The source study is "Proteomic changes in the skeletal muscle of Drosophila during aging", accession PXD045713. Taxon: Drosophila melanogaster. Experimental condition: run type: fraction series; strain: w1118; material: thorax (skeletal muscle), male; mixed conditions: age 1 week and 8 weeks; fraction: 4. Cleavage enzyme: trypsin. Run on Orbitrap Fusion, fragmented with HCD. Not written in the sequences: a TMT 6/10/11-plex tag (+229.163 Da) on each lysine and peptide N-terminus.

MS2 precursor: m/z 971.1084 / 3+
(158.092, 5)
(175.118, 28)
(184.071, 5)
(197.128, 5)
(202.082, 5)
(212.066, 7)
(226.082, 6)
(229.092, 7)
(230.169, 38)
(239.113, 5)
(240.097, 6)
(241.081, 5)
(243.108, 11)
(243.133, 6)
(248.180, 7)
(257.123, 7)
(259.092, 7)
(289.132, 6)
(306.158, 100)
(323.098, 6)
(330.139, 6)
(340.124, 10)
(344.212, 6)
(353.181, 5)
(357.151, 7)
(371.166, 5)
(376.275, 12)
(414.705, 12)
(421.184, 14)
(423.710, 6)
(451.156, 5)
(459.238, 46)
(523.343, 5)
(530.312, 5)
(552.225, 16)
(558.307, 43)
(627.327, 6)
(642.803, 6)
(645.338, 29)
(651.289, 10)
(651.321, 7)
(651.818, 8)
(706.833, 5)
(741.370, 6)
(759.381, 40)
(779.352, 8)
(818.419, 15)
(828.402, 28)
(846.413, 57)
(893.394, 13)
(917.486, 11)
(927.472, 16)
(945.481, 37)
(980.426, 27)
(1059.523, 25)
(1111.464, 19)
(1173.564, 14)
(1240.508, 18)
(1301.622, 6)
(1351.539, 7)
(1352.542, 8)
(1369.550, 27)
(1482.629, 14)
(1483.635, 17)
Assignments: y1-NH3 (158.09), y1 (175.12), int. SN-H2O (184.07), int. SN (202.08), int. NN (229.09), whole tag (230.17), int. EE-H2O (241.08), int. NQ (243.11), int. IE (243.13), int. QQ (257.12), int. EE (259.09), y2-NH3 (289.13), y2 (306.16), int. SNQ (330.14), b1 (344.21), int. NNQ (357.15), int. NQQ (371.17), y3 (421.18), b2 (459.24), a3 (530.31), y4 (552.23), b3 (558.31), b4-H2O (627.33), b4 (645.34), y5 (651.29), b5-H2O (741.37), b5 (759.38), y6 (779.35), a6 (818.42), b6-H2O (828.40), b6 (846.41), y7 (893.39), a7 (917.49), b7-H2O (927.47), b7 (945.48), y8 (980.43), b8 (1059.52), y9 (1111.46), b9 (1173.56), y10 (1240.51), b10 (1301.62), y11-H2O (1351.54), y11-H2O 13C (1352.54), y11 (1369.55), y12 (1482.63), y12 13C (1483.64)
Proposed peptide: NDVSNSVNNQQIEEMSNQVMDMR [confident]
Modified residues: only the fixed ones
Calculated monoisotopic mass: 2910.3109 Da
Error: -2.6 ppm
Backbone bonds with an ion: 22 of 22
Precursor neutral mass: 2910.303 Da